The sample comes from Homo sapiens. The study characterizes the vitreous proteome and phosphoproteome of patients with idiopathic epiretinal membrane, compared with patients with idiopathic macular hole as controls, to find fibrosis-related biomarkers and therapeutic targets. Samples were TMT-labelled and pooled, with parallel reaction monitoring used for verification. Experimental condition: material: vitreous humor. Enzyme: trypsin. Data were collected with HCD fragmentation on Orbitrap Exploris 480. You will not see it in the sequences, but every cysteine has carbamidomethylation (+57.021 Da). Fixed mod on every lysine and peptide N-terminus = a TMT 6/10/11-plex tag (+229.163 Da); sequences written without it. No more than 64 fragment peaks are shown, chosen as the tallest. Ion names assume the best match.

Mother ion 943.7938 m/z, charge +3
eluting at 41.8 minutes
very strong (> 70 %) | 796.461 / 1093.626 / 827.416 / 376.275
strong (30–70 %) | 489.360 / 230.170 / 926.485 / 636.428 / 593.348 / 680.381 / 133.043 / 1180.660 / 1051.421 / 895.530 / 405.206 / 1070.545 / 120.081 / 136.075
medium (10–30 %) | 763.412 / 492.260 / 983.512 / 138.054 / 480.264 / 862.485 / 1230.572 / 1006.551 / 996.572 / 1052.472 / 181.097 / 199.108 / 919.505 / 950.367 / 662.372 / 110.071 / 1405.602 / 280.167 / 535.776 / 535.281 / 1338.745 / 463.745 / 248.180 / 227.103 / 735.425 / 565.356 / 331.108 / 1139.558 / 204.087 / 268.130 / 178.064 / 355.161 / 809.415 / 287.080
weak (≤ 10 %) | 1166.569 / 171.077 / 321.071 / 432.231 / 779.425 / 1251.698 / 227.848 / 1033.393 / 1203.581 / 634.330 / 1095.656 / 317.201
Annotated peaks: 376.275 (y1 +K) | 489.360 (y2 +L) | 636.428 (y3 +F) | 796.461 (y4 +C) | 895.530 (y5 +V) | 996.572 (y6 +T) | 1093.626 (y7 +P) | 1180.660 (y8 +S) | 1251.698 (y9 +A) | 317.201 (b1 +S) | 480.264 (b2 +Y) | 593.348 (b3 +L) | 680.381 (b4 +S) | 827.416 (b5 +M[Oxidation]) | 926.485 (b6 +V) | 983.512 (b7 +G) | 1070.545 (b8 +S) | 1230.572 (b9 +C) | 779.425 (y4-NH3) | 662.372 (b4-H2O) | 809.415 (b5-H2O) | 862.485 (b6-CH4SO) | 919.505 (b7-CH4SO) | 1166.569 (b9-CH4SO) | 565.356 (a3) | 181.097 (PT-H2O internal) | 199.108 (PT internal) | 321.071 (CC internal) | 120.081 (Imm-F) | 133.043 (Imm-C(cam)) | 136.075 (Imm-Y) | 230.170 (whole tag)
Peptide call: SYLSM[Oxidation]VGSCCTSASPTVCFLK, high
PTMs: oxidation on M5
Calculated monoisotopic mass: 2828.3623 Da
Precursor mass error: -1.0 ppm
Intensity explained: 71%
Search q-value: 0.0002
Species: Homo sapiens